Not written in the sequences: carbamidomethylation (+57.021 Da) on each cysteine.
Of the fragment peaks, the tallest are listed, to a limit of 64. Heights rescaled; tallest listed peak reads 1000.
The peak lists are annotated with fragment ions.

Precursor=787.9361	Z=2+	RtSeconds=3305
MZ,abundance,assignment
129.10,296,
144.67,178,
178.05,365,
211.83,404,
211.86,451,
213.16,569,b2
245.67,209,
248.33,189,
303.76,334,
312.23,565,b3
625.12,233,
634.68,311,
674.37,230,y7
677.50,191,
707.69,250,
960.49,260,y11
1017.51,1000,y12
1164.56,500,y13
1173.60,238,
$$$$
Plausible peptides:
#1 LVVVFGGTGAQGGSVAR [0.90]
Precursor mass error: +0.0 ppm; Cleavages seen: 6 of 16

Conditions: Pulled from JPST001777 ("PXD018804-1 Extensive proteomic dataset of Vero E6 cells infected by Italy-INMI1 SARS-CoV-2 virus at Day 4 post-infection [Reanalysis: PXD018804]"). Experimental condition: organism: Chlorocebus sabaeus and SARS-CoV-2; strain: Vero E6 cells; virus isolate Italy-INMI1; material: cells; treatment: SARS-CoV-2 infection; dose: multiplicity of infection 0.01; time: 4 days post-infection. enzyme=trypsin. Instrument of acquisition: Q Exactive HF.